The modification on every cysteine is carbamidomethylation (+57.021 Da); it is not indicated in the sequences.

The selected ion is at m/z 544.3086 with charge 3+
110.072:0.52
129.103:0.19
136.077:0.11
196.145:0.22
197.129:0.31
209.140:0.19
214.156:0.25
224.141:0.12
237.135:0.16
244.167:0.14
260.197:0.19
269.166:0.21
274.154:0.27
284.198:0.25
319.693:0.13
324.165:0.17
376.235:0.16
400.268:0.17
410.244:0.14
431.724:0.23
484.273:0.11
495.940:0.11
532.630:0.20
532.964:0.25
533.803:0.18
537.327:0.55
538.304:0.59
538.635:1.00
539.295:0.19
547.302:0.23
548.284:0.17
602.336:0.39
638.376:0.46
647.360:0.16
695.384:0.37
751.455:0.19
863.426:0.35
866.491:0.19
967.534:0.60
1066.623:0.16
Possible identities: {"QLSVHVTDLTHRPK": "high, 99%"}
Modified residues: none
Elemental formula: C71H119N23O21
Error: +5.4 ppm
Matched intensity: 81%
Bonds covered: 10 of 13
Protein: Myeloid cell surface antigen CD33 (CD33, P20138)
Organism: Homo sapiens
Order not shown by the fragments: Q1-L2, S3-V4, P13-K14
Fragment matches:
538.64: parent-NH3³⁺
967.53: y8
538.30: parent-H2O³⁺
537.33: y4
110.07: imm H
638.38: y5
602.34: y10²⁺
695.38: y12²⁺
863.43: b8-NH3
274.15: b5-H2O²⁺
214.16: a2
547.30: b5-H2O
431.72: b8-H2O²⁺
269.17: y4²⁺
751.46: y6
129.10: y1-H2O
209.14: internal VH-CO
866.49: y7
533.80: y9²⁺
548.28: b5-NH3
400.27: y3
324.17: internal SVH
237.14: internal VH
376.24: y6²⁺
647.36: b6-NH3
410.24: b4-H2O
244.17: y2
319.69: y5²⁺
224.14: b2-H2O
484.27: y8²⁺

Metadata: The specimen is from Homo sapiens. How were the ions fragmented? By HCD.